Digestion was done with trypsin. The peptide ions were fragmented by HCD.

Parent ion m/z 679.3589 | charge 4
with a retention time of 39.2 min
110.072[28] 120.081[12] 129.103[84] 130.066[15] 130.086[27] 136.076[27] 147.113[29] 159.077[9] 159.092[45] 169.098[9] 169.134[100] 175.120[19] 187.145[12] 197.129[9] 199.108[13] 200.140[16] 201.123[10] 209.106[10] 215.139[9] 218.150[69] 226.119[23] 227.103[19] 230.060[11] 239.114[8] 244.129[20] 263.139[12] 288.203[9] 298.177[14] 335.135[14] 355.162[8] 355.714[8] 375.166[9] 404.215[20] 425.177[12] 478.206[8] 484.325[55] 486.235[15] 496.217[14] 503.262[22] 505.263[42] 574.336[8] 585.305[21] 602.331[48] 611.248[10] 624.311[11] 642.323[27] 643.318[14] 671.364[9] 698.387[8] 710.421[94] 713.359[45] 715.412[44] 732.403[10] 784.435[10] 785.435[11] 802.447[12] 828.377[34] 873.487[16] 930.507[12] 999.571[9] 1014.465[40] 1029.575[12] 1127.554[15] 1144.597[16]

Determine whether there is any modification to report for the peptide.
Yes. On the peptide: acetylation on the N-terminus.

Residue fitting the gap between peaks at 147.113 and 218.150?
The separation is 71.037, consistent with alanine (A) at residue mass 71.037.

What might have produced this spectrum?
(ac)-KGNFILSAGVDKTTIIWDAHTGEAK (prob. 0.99)

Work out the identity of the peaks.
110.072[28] [imm(H)] 120.081[12] [imm(F)] 129.103[84] [y1-H2O] 130.066[15] [unknown] 130.086[27] [y1-NH3] 136.076[27] [unknown] 147.113[29] [y1] 159.077[9] [SA internal] 159.092[45] [imm(W)] 169.098[9] [unknown] 169.134[100] [unknown] 175.120[19] [unknown] 187.145[12] [TI-CO internal] 197.129[9] [TI-H2O internal] 199.108[13] [unknown] 200.140[16] [a2] 201.123[10] [y2-NH3] 209.106[10] [unknown] 215.139[9] [TI internal] 218.150[69] [y2] 226.119[23] [unknown] 227.103[19] [unknown] 230.060[11] [unknown] 239.114[8] [HT internal] 244.129[20] [y5-H2O^2+] 263.139[12] [unknown] 288.203[9] [unknown] 298.177[14] [unknown] 335.135[14] [unknown] 355.162[8] [unknown] 355.714[8] [unknown] 375.166[9] [unknown] 404.215[20] [y4] 425.177[12] [DAHT internal] 478.206[8] [unknown] 484.325[55] [unknown] 486.235[15] [IWDA internal] 496.217[14] [unknown] 503.262[22] [unknown] 505.263[42] [y5] 574.336[8] [a5] 585.305[21] [b5-NH3] 602.331[48] [b5] 611.248[10] [unknown] 624.311[11] [y6-H2O] 642.323[27] [y6] 643.318[14] [unknown] 671.364[9] [unknown] 698.387[8] [b6-NH3] 710.421[94] [unknown] 713.359[45] [y7] 715.412[44] [b6] 732.403[10] [unknown] 784.435[10] [b7-H2O] 785.435[11] [unknown] 802.447[12] [b7] 828.377[34] [unknown] 873.487[16] [b8] 930.507[12] [b9] 999.571[9] [unknown] 1014.465[40] [y9] 1029.575[12] [b10] 1127.554[15] [y10] 1144.597[16] [b11]